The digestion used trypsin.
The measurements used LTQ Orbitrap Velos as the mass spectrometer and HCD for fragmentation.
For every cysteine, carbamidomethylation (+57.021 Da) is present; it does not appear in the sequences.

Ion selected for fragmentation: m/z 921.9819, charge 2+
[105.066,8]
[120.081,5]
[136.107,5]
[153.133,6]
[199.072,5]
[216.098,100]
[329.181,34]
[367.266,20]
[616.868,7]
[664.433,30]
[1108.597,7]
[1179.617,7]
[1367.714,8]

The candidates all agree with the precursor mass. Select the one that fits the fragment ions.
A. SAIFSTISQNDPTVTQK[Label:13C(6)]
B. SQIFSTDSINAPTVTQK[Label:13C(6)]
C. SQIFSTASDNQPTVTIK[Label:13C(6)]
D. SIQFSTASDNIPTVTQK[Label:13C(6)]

Best fit: C

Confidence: 0.99
Peak assignments: 216.098 is b2 | 329.181 is b3 | 664.433 is y6 | 367.266 is y3 | 1367.714 is y13 | 1108.597 is y10 | 1179.617 is y11 | 153.133 is y1 | 136.107 is y1-17 | 120.081 is imm. F | 199.072 is b2-17